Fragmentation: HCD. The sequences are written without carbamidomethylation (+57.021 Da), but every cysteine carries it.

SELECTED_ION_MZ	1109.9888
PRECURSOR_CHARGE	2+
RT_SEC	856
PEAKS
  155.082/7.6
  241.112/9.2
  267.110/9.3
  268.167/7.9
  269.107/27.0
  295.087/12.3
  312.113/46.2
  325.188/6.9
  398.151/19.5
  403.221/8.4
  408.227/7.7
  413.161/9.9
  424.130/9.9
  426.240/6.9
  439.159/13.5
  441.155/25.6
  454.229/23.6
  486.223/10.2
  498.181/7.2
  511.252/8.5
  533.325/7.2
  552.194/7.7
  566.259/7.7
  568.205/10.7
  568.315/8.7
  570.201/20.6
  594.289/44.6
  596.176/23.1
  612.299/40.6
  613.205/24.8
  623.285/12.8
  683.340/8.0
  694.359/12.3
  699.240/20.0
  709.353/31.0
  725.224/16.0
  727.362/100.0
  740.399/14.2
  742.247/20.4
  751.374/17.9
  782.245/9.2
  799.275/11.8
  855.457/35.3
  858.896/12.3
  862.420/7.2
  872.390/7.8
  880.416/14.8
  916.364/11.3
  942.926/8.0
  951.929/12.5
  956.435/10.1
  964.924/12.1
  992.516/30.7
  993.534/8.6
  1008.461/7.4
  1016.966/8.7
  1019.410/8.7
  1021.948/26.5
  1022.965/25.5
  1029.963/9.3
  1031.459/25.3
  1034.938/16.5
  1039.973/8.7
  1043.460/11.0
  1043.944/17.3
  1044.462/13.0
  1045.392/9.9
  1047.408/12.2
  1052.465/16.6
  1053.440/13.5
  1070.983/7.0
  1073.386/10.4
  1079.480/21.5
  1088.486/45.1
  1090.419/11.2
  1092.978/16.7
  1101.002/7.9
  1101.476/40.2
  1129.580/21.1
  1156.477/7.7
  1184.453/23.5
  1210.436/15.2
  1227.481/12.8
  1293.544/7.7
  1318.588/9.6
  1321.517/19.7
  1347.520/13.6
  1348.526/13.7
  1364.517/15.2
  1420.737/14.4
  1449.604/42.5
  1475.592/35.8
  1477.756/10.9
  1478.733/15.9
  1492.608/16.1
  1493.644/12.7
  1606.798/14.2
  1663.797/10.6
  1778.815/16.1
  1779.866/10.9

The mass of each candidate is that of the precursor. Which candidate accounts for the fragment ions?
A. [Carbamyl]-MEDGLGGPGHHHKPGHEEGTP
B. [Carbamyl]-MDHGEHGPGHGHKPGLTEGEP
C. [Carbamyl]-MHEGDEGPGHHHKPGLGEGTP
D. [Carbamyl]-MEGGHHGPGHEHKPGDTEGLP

It's C: [Carbamyl]-MHEGDEGPGHHHKPGLGEGTP. Matches (b and y ions) = 3 for A, 4 for B, 19 for C and 2 for D.

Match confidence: 99%
Peak labels: 727.362 -> y8, 312.113 -> b2, 612.299 -> y7-H2O, 1101.476 -> precursor-NH3^2, 1475.592 -> b13-NH3, 855.457 -> y9, 709.353 -> y8-H2O, 992.516 -> y10, 441.155 -> b3, 1022.965 -> y20^2, 613.205 -> b5, 454.229 -> int(PGLGE), 1129.580 -> y11, 742.247 -> b6, 1043.944 -> b20-NH3^2, 1052.465 -> b20^2, 1778.815 -> y18, 1492.608 -> b13, 1364.517 -> b12, 1606.798 -> y16, 439.159 -> int(HEGD), 1227.481 -> b11, 964.924 -> b18-NH3^2, 799.275 -> b7, 1090.419 -> b10, 1043.460 -> b20-H2O^2, 1477.756 -> y15, 413.161 -> a3, 267.110 -> int(HE), 511.252 -> int(PGLGEG), 403.221 -> int(HHK), 1101.002 -> precursor-H2O^2, 268.167 -> int(PGL), 566.259 -> int(PGHHH), 155.082 -> int(GP), 498.181 -> b4, 325.188 -> int(PGLG)